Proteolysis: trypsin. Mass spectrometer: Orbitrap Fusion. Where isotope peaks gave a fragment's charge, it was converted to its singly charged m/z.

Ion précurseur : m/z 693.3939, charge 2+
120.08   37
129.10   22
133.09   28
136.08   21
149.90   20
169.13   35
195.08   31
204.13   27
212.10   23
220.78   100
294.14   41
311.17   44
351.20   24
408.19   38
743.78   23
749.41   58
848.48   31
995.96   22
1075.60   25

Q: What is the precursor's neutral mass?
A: By the relation M = (m/z − 1.00728) × 2, M is 1384.773 Da.

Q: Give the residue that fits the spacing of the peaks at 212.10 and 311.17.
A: The gap is 99.07, which matches valine (V), residue mass 99.07.

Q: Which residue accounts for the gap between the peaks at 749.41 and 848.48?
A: The step is 99.07; valine (V) has residue mass 99.07 and matches it.

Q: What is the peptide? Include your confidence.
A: NPVNLVVLDAFGK 99%

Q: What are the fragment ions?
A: 749.41 y7 | 311.17 b3 | 294.14 b3-NH3 | 408.19 b4-NH3 | 120.08 imm(F) | 195.08 b2-NH3 | 848.48 y8 | 204.13 y2 | 1075.60 y10 | 351.20 y3 | 212.10 b2 | 129.10 y1-H2O

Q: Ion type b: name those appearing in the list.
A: b2 and b3.

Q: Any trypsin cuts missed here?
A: No missed cleavages.